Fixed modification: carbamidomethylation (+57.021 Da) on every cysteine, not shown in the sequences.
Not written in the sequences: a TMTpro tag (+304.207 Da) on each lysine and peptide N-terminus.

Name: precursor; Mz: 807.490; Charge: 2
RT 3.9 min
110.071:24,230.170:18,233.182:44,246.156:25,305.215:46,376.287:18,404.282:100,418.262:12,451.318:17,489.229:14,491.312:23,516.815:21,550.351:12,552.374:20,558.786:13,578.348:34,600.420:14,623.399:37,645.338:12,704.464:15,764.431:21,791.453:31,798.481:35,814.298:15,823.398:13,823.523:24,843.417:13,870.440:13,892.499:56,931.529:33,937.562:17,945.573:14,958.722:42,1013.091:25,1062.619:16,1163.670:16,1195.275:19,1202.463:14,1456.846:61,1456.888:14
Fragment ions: 451.318 (y1 +K), 552.374 (y2 +T), 623.399 (y3 +A), 823.523 (y5 +TV), 937.562 (y6 +N), 404.282 (b1 +V), 491.312 (b2 +S), 578.348 (b3 +S), 791.453 (b5 +VN), 892.499 (b6 +T), 1062.619 (b8 +VA), 1163.670 (b9 +T), 704.464 (y4-H2O), 376.287 (a1), 550.351 (a3), 798.481 (precursor-H2O++), 305.215 (tag ion)
Match: VSSVNTVATK
Confidence: near certain
Modified residues: only the fixed ones; Elemental formula: C58[13C]14H126N14[15N]4O22; Monoisotopic mass: 1612.9645 Da; Intensity explained: 51%; Backbone bonds with an ion: 9 of 9; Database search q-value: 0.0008; Neutral mass: 1612.965 Da; Termini: one end was not made by the enzyme; Order taken from the database: none

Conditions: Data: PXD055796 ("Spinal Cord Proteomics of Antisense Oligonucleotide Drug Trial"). Organism: Homo sapiens. Sample details: run type: fraction series; material: spinal cord tissue; extract: high-pH reversed-phase peptide fraction; fraction: 06. Protease used: trypsin. Fragmentation was carried out by HCD, with Orbitrap Astral as the instrument.